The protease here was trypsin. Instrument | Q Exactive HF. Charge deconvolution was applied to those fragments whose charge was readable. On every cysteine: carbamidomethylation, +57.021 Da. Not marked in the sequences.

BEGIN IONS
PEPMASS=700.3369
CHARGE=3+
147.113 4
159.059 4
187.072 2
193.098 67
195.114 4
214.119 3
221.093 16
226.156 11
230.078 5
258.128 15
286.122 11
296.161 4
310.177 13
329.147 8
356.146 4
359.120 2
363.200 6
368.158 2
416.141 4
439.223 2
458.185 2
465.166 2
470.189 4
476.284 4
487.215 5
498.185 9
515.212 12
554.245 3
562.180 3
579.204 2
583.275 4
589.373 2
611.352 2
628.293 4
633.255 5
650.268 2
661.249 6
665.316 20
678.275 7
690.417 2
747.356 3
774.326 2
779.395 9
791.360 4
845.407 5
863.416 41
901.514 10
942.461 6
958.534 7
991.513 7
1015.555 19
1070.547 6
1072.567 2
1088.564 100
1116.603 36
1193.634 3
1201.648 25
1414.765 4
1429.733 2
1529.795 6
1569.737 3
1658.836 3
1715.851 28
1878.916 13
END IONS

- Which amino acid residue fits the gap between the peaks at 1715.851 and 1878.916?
  Measured gap 163.065 versus residue mass 163.063: a match to tyrosine (Y).

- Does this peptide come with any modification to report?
  No.

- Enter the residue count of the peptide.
  18 residues in total.

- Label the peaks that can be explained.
  147.113 (y1 +K); 310.177 (y2 +Y); 439.223 (y3 +E); 665.316 (y5 +PE); 863.416 (y7 +PT); 991.513 (y8 +K); 1088.564 (y9 +P); 1201.648 (y10 +I); 1414.765 (y12 +NV); 1529.795 (y13 +D); 1658.836 (y14 +E); 1715.851 (y15 +G); 1878.916 (y16 +Y); 221.093 (b2 +GY); 845.407 (y7-H2O); 1070.547 (y9-H2O); 193.098 (a2); 187.072 (internal-GE); 214.119 (internal-NV); 226.156 (internal-PK); 230.078 (internal-DN); 296.161 (internal-PTP); 329.147 (internal-DNV); 356.146 (internal-PEE); 359.120 (internal-EDN); 416.141 (internal-GEDN); 465.166 (internal-YGED); 554.245 (internal-PTPEE)

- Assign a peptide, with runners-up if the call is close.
  #1 GYYGEDNVIPKPTPEEYK: high

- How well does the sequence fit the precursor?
  The theoretical m/z is 700.3371, which gives an error of -0.3 ppm.

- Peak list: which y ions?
  y1, y2, y3, y5, y7, y8, y9, y10, y12, y13, y14, y15 and y16.